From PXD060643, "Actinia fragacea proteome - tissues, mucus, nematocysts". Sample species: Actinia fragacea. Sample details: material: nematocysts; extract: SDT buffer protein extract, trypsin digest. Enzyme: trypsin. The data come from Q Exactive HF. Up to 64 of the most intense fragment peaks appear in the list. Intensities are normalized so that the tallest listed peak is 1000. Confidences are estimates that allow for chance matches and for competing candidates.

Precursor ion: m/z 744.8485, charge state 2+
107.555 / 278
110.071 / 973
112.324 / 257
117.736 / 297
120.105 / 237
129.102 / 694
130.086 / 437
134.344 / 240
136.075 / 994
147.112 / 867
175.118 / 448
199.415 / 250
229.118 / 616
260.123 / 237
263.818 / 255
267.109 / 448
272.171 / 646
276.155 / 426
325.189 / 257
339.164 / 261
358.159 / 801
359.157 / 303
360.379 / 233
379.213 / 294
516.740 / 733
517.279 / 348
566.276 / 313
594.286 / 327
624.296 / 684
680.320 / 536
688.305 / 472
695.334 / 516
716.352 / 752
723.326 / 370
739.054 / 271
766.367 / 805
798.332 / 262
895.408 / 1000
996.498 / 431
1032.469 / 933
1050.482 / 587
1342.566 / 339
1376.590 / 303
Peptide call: IDEVHEAAGQYEK (prob. 0.99)
Elemental formula: C64H97N17O24; Monoisotopic mass: 1487.6892 Da; Error: -4.6 ppm; Intensity explained: 64%; Backbone bonds with an ion: 11 of 12; Source protein: Nesprin-1-like (LOC116308019, A0A6P8J3K3); Position in protein: 7896-7908; Observed mass: 1487.682 Da; Order taken from the database: G9-Q10
Explained peaks: y8 at 895.408; Imm-Y at 136.075; Imm-H at 110.071; y9 at 1032.469; y1 at 147.112; y7 at 766.367; b3 at 358.159; y9++ at 516.740; y1-H2O at 129.102; y5 at 624.296; b2 at 229.118; b10 at 1050.482; y6 at 695.334; y12++ at 688.305; internal HE at 267.109; y1-NH3 at 130.086; y2 at 276.155; b6 at 723.326; b5 at 594.286; y10++ at 566.276; y6-H2O++ at 339.164